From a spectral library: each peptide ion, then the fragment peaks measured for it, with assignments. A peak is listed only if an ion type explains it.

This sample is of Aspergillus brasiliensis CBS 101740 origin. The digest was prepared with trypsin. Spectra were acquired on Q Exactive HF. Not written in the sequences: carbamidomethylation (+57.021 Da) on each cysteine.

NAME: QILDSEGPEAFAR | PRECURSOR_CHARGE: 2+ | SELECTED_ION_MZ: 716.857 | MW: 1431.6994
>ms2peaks
1191.56;100 (y(11)), 1078.48;66 (y(10)), 1060.47;7 (y(10)-H2O), 963.45;61 (y(9)), 876.42;29 (y(8)), 747.38;89 (y(7)), 707.85;58 (precursor-H2O^2), 690.36;28 (y(6)), 593.30;5 (y(5)), 540.27;6 (b(5)-NH3),
464.26;20 (y(4)), 453.24;6 (b(4)-NH3), 452.25;11 (b(4)-H2O), 393.22;11 (y(3)), 355.23;7 (b(3)), 345.68;5 (y(6)^2), 338.21;9 (b(3)-NH3), 337.22;10 (b(3)-H2O), 298.14;7 (internal-PEA), 242.15;34 (b(2)),
229.12;15 (internal-LD), 225.12;6 (b(2)-NH3), 224.14;22 (b(2)-H2O), 214.15;96 (a(2)), 201.12;6 (internal-LD-CO), 175.12;14 (y(1))
Probability: 99%